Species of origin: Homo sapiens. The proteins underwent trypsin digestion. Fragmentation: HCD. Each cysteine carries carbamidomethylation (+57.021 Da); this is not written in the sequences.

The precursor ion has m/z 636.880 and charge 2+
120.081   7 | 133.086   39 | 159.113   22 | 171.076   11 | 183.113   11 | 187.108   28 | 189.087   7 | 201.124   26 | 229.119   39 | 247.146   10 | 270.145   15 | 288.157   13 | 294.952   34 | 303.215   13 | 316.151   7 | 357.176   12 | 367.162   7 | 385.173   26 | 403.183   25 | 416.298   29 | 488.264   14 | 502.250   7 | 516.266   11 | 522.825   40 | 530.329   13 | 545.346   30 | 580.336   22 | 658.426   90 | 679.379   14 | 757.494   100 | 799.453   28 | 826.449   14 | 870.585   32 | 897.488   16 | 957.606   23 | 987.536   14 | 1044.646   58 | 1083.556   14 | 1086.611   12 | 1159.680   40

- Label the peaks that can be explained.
  303.215 y2+ +RK
416.298 y3+ +I
545.346 y4+ +E
658.426 y5+ +L
757.494 y6+ +V
870.585 y7+ +L
957.606 y8+ +S
1044.646 y9+ +S
522.825 y9++
1159.680 y10+ +N[Deamidated]
580.336 y10++
229.119 b2+ +IN[Deamidated]
316.151 b3+ +S
403.183 b4+ +S
516.266 b5+ +L
385.173 b4-H2O+
201.124 a2+
288.157 a3+

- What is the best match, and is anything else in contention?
  IN[Deamidated]SSLVLEIRK
P(correct): 99%
Competing matches: none found

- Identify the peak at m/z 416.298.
  m/z 416.298 is assigned as y3+, that is, the last 3 residues (IRK), charge 1+.

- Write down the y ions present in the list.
  y2, y3, y4, y5, y6, y7, y8, y9 and y10.